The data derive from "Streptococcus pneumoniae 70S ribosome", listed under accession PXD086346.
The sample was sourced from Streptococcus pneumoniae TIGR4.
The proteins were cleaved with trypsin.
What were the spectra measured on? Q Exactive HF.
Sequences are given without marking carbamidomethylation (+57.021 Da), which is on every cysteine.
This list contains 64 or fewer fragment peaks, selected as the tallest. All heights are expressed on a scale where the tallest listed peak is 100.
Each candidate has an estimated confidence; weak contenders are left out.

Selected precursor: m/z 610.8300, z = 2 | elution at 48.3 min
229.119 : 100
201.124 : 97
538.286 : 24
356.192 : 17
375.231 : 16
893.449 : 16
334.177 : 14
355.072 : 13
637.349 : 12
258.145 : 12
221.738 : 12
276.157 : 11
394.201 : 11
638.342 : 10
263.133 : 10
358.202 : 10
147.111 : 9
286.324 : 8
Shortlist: {"VEVGQAVYVEK": "99%"}
PTMs: none; Monoisotopic mass: 1219.6449 Da; Precursor error: +0.5 ppm; Matched intensity: 80%; Bonds covered: 6 of 10; From protein: Large ribosomal subunit protein bL21 (rplU, Q97QU4); Observed mass: 1219.645 Da; Order taken from the database: V1-E2, V3-A6
Peaks accounted for: 147.111 y1; 201.124 a2; 229.119 b2; 258.145 y2-H2O; 276.157 y2; 334.177 internal AVY; 356.192 internal VGQA; 358.202 y3-NH3; 375.231 y3; 538.286 y4; 637.349 y5